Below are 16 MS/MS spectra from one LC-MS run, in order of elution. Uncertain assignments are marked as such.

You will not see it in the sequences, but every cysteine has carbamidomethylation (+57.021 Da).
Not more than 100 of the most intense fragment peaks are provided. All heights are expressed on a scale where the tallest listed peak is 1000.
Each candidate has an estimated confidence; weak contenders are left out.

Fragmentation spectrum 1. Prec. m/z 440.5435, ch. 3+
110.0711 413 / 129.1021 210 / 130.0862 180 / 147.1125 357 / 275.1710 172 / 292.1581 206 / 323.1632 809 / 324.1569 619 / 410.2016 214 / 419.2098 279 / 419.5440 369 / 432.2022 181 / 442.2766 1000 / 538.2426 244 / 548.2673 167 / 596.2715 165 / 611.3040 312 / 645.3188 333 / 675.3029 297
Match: M[Oxidation]RYAHPGTDGAK (prob. 0.90)
Modifications: oxidation on M1
Intensity explained: 63%
What each peak is: 110.0711 immonium H; 129.1021 y1-H2O; 130.0862 y1-NH3; 147.1125 y1; 275.1710 y3; 323.1632 y7++; 419.2098 precursor-CH4SO+++; 419.5440 precursor-CH4SO+++ isotope; 538.2426 b4; 548.2673 y6; 611.3040 b5-CH4SO; 645.3188 y7; 675.3029 b5

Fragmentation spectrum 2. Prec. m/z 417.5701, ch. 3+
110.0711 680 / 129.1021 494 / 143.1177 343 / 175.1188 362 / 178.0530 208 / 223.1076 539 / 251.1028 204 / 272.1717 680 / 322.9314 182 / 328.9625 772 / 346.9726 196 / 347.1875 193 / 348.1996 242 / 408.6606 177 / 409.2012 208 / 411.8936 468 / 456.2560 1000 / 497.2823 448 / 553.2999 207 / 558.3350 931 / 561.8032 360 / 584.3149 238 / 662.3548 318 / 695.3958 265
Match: KEINAHGAGVVR (prob. 0.90)
Modifications: none
Intensity explained: 41%
What each peak is: 110.0711 immonium H; 175.1188 y1; 347.1875 b6++; 348.1996 y7++; 411.8936 precursor-NH3+++; 497.2823 y10++; 558.3350 y6; 561.8032 y11++; 695.3958 y7

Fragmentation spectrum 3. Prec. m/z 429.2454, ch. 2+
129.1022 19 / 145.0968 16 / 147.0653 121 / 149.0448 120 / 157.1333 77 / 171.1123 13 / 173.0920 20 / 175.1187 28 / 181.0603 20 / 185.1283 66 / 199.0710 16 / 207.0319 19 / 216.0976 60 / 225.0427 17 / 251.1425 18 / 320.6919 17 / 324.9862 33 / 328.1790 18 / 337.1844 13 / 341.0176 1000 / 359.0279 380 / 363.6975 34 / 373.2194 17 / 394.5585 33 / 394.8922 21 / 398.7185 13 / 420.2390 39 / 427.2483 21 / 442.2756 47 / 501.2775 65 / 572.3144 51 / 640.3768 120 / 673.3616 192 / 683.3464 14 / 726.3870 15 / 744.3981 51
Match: LATAQTPR (prob. 0.99)
Modifications: none
Intensity explained: 24%
What each peak is: 157.1333 a2; 175.1187 y1; 185.1283 b2; 251.1425 y4++; 328.1790 y6-H2O++; 337.1844 y6++; 363.6975 y7-H2O++; 373.2194 y3; 420.2390 precursor-H2O++; 501.2775 y4; 572.3144 y5; 673.3616 y6; 726.3870 y7-H2O; 744.3981 y7

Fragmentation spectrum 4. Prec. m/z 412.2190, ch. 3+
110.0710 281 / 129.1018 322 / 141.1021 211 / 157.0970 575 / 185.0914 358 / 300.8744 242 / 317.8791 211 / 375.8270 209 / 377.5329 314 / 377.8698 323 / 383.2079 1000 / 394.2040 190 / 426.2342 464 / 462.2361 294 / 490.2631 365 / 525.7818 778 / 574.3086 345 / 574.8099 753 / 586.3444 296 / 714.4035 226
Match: SPAGAHQWRPK (prob. 0.99)
Modifications: none
Intensity explained: 65%
What each peak is: 110.0710 immonium H; 129.1018 y1-H2O; 157.0970 a2; 185.0914 b2; 383.2079 y10+++; 426.2342 y6++; 490.2631 y8++; 525.7818 y9++; 574.3086 y10++; 586.3444 y4; 714.4035 y5

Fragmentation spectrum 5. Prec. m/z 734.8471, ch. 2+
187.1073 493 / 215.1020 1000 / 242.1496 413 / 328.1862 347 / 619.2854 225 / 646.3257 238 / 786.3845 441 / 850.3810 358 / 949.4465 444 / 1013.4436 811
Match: DVLQYGM[Oxidation]GTNAQR (prob. 0.90)
Modifications: oxidation on M7
Intensity explained: 100%
What each peak is: 187.1073 a2; 215.1020 b2; 242.1496 internal LQ; 328.1862 b3; 619.2854 y11-NH3++; 646.3257 y6; 786.3845 y8-CH4SO; 850.3810 y8; 949.4465 y9-CH4SO; 1013.4436 y9

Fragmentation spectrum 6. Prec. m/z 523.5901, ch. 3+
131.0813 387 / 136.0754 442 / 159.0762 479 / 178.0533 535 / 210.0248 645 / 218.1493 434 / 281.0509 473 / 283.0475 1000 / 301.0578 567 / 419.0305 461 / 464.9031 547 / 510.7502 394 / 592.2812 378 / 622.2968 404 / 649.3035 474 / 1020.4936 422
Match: SAINYSEDSLRDAK (prob. 0.90)
Modifications: none
Intensity explained: 42%
What each peak is: 131.0813 a2; 136.0754 immonium Y; 159.0762 b2; 218.1493 y2; 510.7502 y9++; 592.2812 y10++; 649.3035 y11++; 1020.4936 y9

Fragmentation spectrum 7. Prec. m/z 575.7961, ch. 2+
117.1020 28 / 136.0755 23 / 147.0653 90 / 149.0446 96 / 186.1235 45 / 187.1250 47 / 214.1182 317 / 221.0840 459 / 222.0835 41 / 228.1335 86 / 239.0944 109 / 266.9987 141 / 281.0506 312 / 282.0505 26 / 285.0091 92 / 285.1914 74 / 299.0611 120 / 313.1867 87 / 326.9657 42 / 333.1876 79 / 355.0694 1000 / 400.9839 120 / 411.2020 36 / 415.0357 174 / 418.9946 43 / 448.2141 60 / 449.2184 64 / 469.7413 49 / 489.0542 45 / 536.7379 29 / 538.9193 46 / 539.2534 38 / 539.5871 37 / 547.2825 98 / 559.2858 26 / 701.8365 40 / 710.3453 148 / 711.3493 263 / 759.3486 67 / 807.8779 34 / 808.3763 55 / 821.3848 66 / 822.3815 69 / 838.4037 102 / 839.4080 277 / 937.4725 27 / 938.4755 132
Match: GGVVQYVDASR (prob. 0.99)
Modifications: none
Intensity explained: 22%
What each peak is: 136.0755 immonium Y; 186.1235 a3; 214.1182 b3; 285.1914 a4; 313.1867 b4; 333.1876 y3; 448.2141 y4; 547.2825 y5; 710.3453 y6; 821.3848 y7-NH3; 822.3815 y7-NH3 isotope; 838.4037 y7; 937.4725 y8

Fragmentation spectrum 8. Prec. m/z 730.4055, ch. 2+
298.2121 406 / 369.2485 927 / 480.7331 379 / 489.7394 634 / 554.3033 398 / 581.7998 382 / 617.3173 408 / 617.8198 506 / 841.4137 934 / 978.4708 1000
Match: LLAALHSEAPQGPR (prob. 0.90)
Modifications: none
Intensity explained: 100%
What each peak is: 298.2121 b3; 369.2485 b4; 480.7331 y9-H2O++; 489.7394 y9++; 554.3033 y5; 581.7998 y11++; 617.3173 y12++; 617.8198 y12++ isotope; 841.4137 y8; 978.4708 y9

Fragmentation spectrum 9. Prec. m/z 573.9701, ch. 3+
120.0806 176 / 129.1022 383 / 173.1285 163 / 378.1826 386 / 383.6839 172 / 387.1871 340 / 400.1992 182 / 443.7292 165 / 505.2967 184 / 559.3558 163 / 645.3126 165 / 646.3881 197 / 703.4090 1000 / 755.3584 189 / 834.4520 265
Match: EAAHHVQLMGSGTILR (prob. 0.90)
Modifications: none
Intensity explained: 69%
What each peak is: 378.1826 b7-H2O++; 387.1871 b7++; 443.7292 b8++; 559.3558 y5; 645.3126 b6; 646.3881 y6; 703.4090 y7; 755.3584 b7-H2O; 834.4520 y8

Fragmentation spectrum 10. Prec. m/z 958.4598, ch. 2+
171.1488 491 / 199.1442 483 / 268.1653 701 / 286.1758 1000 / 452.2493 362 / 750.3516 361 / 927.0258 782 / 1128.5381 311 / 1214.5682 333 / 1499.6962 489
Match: VVSMPSTSVFDAQDAAYK (prob. 0.90)
Modifications: none
Intensity explained: 79%
What each peak is: 171.1488 a2; 199.1442 b2; 268.1653 b3-H2O; 286.1758 b3; 452.2493 y4; 750.3516 y14++; 1214.5682 y11; 1499.6962 y14

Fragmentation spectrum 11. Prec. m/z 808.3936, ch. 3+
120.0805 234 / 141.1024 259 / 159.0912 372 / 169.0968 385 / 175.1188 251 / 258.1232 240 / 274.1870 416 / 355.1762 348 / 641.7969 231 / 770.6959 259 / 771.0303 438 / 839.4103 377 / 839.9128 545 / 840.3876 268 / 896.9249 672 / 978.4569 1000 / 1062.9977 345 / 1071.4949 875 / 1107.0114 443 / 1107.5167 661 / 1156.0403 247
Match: IPAWYDEAGQVYVGRDEAEVR (prob. 0.90)
Modifications: none
Intensity explained: 85%
What each peak is: 141.1024 internal PA-CO; 159.0912 immonium W; 169.0968 internal PA; 175.1188 y1; 258.1232 internal AW; 274.1870 y2; 355.1762 internal PAW; 770.6959 y20+++; 771.0303 y20+++ isotope; 839.4103 y15++; 839.9128 y15++ isotope; 896.9249 y16++; 978.4569 y17++; 1071.4949 y18++; 1107.0114 y19++; 1107.5167 y19++ isotope

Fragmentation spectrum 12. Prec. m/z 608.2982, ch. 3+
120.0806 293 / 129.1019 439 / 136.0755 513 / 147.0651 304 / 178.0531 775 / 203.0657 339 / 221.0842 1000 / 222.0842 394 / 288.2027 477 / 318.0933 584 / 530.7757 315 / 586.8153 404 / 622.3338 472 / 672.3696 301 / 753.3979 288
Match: SDDYVAIAEKAEQDLR (prob. 0.90)
Modifications: none
Intensity explained: 45%
What each peak is: 136.0755 immonium Y; 203.0657 b2; 288.2027 y2; 318.0933 b3; 586.8153 y10++; 622.3338 y11++; 753.3979 y13++

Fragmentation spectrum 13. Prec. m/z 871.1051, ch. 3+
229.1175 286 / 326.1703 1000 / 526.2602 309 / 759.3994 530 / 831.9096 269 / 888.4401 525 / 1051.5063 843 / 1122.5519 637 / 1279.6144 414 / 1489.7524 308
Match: VEVRPNGPDSAPIDLYEQVDELR (prob. 0.90)
Modifications: none
Intensity explained: 95%
What each peak is: 229.1175 b2; 326.1703 internal PID; 526.2602 b10++; 759.3994 y6; 888.4401 y7; 1051.5063 b10; 1122.5519 b11; 1279.6144 y10; 1489.7524 y12

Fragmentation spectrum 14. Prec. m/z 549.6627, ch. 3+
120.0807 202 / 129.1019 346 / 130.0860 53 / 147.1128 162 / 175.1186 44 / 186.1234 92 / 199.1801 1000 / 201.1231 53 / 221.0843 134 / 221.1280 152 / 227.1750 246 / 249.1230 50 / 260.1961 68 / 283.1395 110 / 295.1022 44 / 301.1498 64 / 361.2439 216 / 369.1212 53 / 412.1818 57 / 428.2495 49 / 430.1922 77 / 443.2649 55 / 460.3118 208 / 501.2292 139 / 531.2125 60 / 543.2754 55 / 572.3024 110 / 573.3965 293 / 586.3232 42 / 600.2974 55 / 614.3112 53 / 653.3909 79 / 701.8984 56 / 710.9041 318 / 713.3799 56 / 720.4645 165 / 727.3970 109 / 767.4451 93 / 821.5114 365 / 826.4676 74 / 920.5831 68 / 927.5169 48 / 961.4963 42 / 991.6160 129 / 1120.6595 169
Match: LIDGKEAVTFLVTIK (prob. 0.99)
Modifications: none
Intensity explained: 82%
What each peak is: 120.0807 immonium F; 129.1019 y1-H2O; 130.0860 y1-NH3; 147.1128 y1; 186.1234 internal GK; 199.1801 a2; 201.1231 internal VT; 221.1280 internal TF-CO; 227.1750 b2; 249.1230 internal TF; 260.1961 y2; 301.1498 internal DGK; 361.2439 y3; 428.2495 internal KEAV; 430.1922 internal DGKE; 460.3118 y4; 573.3965 y5; 653.3909 y12++; 701.8984 y13-H2O++; 710.9041 y13++; 720.4645 y6; 727.3970 b7; 767.4451 y14++; 821.5114 y7; 826.4676 b8; 920.5831 y8; 927.5169 b9; 991.6160 y9; 1120.6595 y10

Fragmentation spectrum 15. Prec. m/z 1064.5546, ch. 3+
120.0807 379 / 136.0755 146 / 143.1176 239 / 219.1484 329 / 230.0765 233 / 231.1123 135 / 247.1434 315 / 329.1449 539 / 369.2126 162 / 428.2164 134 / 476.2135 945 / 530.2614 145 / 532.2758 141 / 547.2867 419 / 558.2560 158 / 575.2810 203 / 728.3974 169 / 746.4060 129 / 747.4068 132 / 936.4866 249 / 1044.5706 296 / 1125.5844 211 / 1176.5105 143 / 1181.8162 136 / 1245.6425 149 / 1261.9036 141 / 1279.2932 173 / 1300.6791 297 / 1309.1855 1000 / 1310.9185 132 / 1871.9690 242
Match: FVNDVPTGIYTIPEISSIGKNEQELTQAK (prob. 0.60); or another sequence or form (prob. 0.40)
What each peak is: 120.0807 immonium F; 136.0755 immonium Y; 219.1484 a2; 230.0765 internal ND; 247.1434 b2; 329.1449 internal VND; 369.2126 internal PTGI; 428.2164 internal VNDV; 476.2135 b4; 532.2758 internal PTGIY; 547.2867 a5; 558.2560 b5-NH3; 575.2810 b5; 936.4866 y17++; 1245.6425 y11; 1300.6791 y24-NH3++; 1309.1855 y24++; 1871.9690 y17

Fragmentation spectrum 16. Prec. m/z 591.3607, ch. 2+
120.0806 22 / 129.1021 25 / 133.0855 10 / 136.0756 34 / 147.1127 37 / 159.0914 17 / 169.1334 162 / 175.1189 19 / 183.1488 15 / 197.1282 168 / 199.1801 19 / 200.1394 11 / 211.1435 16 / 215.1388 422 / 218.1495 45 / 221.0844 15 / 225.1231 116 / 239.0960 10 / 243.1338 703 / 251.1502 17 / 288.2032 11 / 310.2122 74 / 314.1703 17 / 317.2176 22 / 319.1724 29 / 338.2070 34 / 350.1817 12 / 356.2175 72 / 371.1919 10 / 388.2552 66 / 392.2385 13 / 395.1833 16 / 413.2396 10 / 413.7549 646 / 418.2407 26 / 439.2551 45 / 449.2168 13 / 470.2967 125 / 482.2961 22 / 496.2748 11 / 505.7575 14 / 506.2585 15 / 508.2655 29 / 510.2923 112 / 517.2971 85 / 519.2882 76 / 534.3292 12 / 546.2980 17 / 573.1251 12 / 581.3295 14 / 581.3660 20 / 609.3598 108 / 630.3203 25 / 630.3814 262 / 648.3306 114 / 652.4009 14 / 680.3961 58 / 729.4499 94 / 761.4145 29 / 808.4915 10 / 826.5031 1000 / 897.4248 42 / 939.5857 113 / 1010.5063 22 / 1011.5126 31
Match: ELLPVLEAVAK (prob. 0.99)
Modifications: none
Intensity explained: 85%
What each peak is: 129.1021 y1-H2O; 147.1127 y1; 169.1334 internal PV-CO; 183.1488 internal LP-CO; 197.1282 internal PV; 200.1394 y2-H2O; 211.1435 internal LP; 215.1388 a2; 218.1495 y2; 225.1231 b2-H2O; 243.1338 b2; 310.2122 internal LPV; 314.1703 internal LEA; 317.2176 y3; 338.2070 b3-H2O; 356.2175 b3; 371.1919 internal EAVA; 388.2552 y4; 413.2396 internal VLEA; 413.7549 y8++; 439.2551 internal PVLE; 470.2967 y9++; 510.2923 internal PVLEA; 517.2971 y5; 534.3292 b5-H2O; 609.3598 internal PVLEAV; 630.3814 y6; 729.4499 y7; 808.4915 y8-H2O; 826.5031 y8; 939.5857 y9
Apparently also in the isolation window: WAHLPYELLETVSGR, charge 3, m/z 590.98; its peaks: 175.1189 y1; 319.1724 y3; 395.1833 b3; 418.2407 y4; 508.2655 b4; 519.2882 y5; 648.3306 y6; 761.4145 y7; 897.4248 b7; 1010.5063 b8

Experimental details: Conditions of this sample: material: biological traces on historical clothing; extract: SDS-PAGE single band, trypsin digest. Enzyme: trypsin. Spectra were acquired on Orbitrap Astral.